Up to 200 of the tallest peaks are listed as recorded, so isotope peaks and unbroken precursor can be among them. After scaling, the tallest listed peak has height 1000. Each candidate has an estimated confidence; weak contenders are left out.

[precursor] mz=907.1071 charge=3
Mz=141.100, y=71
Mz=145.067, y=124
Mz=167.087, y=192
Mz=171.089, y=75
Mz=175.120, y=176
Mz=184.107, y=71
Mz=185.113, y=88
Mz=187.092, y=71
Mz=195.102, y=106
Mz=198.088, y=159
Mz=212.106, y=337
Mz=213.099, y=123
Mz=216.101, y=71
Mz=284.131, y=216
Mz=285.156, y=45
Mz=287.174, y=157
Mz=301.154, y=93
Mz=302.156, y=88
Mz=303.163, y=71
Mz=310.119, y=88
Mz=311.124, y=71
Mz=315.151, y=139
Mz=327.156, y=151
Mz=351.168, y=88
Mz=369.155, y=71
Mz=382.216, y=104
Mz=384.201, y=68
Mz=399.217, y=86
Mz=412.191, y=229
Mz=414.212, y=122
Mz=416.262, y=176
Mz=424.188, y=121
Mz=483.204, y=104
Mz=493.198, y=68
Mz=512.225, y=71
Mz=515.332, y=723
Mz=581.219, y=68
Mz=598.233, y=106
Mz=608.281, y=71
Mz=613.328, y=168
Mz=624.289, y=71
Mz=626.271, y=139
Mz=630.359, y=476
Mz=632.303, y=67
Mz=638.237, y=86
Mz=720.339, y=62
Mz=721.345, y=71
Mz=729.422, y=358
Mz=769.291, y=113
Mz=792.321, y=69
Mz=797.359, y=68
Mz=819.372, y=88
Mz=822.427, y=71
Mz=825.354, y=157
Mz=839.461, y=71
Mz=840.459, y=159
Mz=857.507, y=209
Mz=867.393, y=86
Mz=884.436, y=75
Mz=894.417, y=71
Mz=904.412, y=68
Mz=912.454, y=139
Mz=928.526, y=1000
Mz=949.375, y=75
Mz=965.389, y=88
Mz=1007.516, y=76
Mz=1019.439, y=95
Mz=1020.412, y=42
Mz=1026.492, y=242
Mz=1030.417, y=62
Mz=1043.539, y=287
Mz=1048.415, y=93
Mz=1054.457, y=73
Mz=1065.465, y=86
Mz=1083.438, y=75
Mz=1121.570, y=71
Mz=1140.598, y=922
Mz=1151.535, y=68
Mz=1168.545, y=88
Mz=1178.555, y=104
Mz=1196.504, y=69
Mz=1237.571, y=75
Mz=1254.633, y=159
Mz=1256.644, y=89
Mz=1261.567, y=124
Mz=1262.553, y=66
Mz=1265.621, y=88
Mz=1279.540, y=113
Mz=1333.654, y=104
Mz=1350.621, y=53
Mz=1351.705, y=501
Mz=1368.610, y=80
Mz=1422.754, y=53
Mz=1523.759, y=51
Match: GSAVNSDGHSNGLTAPNPDAQVDVLQR [99%]
Mods: none | Precursor mass error: +1.4 ppm | Order not shown by the fragments: G1-A3, V4-H9, S10-G12, A20-Q21, L25-Q26
Fragment ions: 175.120 = y1; 198.088 = b3-H2O; 216.101 = b3; 285.156 = int. AVN; 301.154 = int. VNS; 412.191 = b5-NH3; 416.262 = y3; 515.332 = y4; 613.328 = y5-NH3; 630.359 = y5; 729.422 = y6; 797.359 = a9; 825.354 = b9; 839.461 = y7-H2O; 840.459 = y7-NH3; 928.526 = y8; 1007.516 = y19-H2O++; 1043.539 = y9; 1083.438 = b12; 1140.598 = y10; 1254.633 = y11; 1350.621 = b15-H2O; 1351.705 = y12; 1368.610 = b15; 1422.754 = y13; 1523.759 = y14

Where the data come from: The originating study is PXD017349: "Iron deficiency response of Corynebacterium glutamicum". Biological source: Corynebacterium glutamicum ATCC 13032. Sample details: strain: ATCC 13032; genotype: wild type; material: cells; medium: glucose minimal medium; time: late exponential phase; treatment: regular iron; dose: 36 µM iron. The proteins underwent trypsin digestion. The experiment used TripleTOF 6600 as its mass spectrometer.